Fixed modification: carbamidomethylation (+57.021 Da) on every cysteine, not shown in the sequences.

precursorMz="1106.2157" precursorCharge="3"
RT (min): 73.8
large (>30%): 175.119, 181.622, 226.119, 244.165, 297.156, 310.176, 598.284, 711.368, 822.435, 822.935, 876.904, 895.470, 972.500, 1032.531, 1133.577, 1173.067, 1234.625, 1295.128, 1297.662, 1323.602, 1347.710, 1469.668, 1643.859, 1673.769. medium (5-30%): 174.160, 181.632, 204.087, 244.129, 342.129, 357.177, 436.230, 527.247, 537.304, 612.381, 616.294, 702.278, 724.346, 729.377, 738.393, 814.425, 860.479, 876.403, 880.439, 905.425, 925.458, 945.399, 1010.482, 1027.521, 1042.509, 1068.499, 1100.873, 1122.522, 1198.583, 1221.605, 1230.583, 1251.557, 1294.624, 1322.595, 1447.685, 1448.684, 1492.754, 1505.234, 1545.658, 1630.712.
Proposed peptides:
#1 GSVATEALKDPEVCTDPAQLTTHAMGVNIYK | 99%
Mods: only the fixed ones; Molecular formula: C142H230N38O49S2; Calculated monoisotopic mass: 3315.6115 Da; Explained intensity: 60%; Bond coverage: 16 of 30; Protein's organism: Cricetulus griseus; Precursor neutral mass: 3315.625 Da
Labelled peaks: b3-18 at 226.119, b3 at 244.129, b4-18 at 297.156, y2 at 310.176, internal-DPE at 342.129, b6-18 at 527.247, y4 at 537.304, b7-18 at 598.284, b7 at 616.294, internal-PEVCTD at 702.278, b8-18 at 711.368, b8 at 729.377, y13^2+ at 738.393, y15^2+ at 822.435, y15^2+ isotope at 822.935, b17-18^2+ at 876.904, y8 at 895.470, b10 at 972.500, y18^2+ at 1010.482, y9 at 1032.531, y10 at 1133.577, y21^2+ at 1173.067, y22^2+ at 1230.583, y11 at 1234.625, y23^2+ at 1294.624, y23^2+ isotope at 1295.128, b13 at 1297.662, y12 at 1347.710, b28^2+ at 1447.685, y15 at 1643.859, b16 at 1673.769
Further peaks fit a co-eluting peptide: AMLSGPGQFAENETNEVNFR, 2+, precursor 1106.01. Ions: y1 at 175.119, y3 at 436.230, y9 at 1122.522, y10 at 1251.557, y11 at 1322.595, y12 at 1469.668

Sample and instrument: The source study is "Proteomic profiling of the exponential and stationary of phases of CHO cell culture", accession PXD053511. Material from Cricetulus griseus was analysed. Sample details: strain: CHO-K1GS (non-antibody producing); material: cell pellet; medium: CD FortiCHO with 4 mM L-glutamine; treatment: cycloheximide before harvest; dose: 100 µg/ml for 5 min; time: 96 h (exponential phase). Proteins were proteolysed with trypsin. The instrument in this experiment was Orbitrap Eclipse; ions were fragmented by HCD.